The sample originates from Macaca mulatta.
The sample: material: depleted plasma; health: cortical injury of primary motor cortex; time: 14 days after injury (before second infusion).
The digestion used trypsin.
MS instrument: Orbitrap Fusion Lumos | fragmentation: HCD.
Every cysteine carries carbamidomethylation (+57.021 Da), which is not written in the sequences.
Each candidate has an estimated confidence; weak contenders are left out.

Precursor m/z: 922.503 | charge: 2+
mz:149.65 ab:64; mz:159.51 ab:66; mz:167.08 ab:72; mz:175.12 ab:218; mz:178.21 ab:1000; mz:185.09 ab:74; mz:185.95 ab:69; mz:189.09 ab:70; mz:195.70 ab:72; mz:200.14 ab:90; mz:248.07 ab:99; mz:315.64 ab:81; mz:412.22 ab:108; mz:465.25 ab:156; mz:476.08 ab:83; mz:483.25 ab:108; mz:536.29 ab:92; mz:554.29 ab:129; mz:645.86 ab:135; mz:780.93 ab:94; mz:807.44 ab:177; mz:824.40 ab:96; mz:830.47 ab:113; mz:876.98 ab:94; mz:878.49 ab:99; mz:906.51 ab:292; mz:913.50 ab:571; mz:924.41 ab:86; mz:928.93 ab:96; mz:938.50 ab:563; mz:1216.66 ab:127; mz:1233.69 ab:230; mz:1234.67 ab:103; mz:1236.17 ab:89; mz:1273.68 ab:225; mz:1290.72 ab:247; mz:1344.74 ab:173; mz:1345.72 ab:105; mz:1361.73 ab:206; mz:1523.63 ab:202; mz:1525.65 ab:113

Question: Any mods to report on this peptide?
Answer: Negative.

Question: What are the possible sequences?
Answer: PSVGAAAGPVVPPCPGRVR (0.99)

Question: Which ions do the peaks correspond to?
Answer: y1 175.12 | y8 938.50 | y11 1233.69 | y12 1290.72 | y12^2 645.86 | y13 1361.73 | y16^2 780.93 | y17^2 830.47 | b2 185.09 | b5 412.22 | b6 483.25 | b7 554.29 | b10 807.44 | b11 906.51 | y11-17 1216.66 | y12-17 1273.68 | y13-17 1344.74 | b2-18 167.08 | b6-18 465.25 | b7-18 536.29 | p-18^2 913.50

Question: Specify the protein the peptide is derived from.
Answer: Alpha-2-HS-glycoprotein (EGK_11811, G7MJ30), residues 346 to 364; it is shared, with other genes numbering 1.